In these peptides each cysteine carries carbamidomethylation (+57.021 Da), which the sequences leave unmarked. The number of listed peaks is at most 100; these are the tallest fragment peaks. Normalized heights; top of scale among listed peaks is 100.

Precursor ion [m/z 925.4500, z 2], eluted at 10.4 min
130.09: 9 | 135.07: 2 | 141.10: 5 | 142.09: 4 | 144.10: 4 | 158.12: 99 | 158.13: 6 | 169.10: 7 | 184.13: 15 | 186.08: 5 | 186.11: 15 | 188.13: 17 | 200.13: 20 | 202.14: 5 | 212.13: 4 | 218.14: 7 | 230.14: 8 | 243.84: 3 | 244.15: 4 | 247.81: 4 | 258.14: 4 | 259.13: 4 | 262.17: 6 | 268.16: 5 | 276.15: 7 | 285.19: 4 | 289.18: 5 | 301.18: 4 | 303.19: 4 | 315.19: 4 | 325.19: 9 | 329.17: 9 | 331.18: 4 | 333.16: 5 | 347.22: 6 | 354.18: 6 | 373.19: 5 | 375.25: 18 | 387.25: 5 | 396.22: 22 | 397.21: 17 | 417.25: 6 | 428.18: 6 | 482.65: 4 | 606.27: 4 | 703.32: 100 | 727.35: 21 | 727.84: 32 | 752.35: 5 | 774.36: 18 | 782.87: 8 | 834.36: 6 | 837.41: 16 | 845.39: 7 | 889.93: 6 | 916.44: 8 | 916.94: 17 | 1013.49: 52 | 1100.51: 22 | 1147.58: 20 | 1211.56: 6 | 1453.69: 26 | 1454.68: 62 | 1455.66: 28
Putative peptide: APVQPQ(+0.98)QSPAAAPGGTDEK
P(correct): 0.40
Could also be: APVQPQQ(+0.98)SPAAAPGGTDEK 0.35; APVQ(+0.98)PQQSPAAAPGGTDEK 0.25
Protein: 26S proteasome non-ATPase regulatory subunit 2 (PSMD2, Q13200)
Peak labels, taking the likeliest candidate: 703.32 -> y(7), 1454.68 -> y(15), 1013.49 -> y(11), 727.84 -> y(15) 2+, 1100.51 -> y(12), 396.22 -> b(4), 1147.58 -> b(12), 774.36 -> y(8), 916.94 -> precursor-NH3 2+, 837.41 -> b(8), 325.19 -> internal PVQ, 130.09 -> y(1)-NH3, 782.87 -> y(16)-H2O 2+, 916.44 -> y(10), 845.39 -> y(9), 169.10 -> b(2), 276.15 -> y(2), 428.18 -> internal PGGTD, 1211.56 -> y(13)-NH3, 889.93 -> y(18) 2+, 268.16 -> b(3), 141.10 -> a(2), 258.14 -> y(2)-H2O, 606.27 -> y(6), 259.13 -> y(2)-NH3

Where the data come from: Species sampled: Homo sapiens. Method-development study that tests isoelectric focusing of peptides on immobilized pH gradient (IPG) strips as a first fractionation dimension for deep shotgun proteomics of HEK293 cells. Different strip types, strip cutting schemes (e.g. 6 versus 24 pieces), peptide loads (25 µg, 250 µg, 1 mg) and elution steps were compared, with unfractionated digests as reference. Sample conditions: run type: fraction series; strain: HEK293; material: cells; fraction: 09. The enzyme used for digestion was trypsin. The technique used to fragment the peptides was HCD.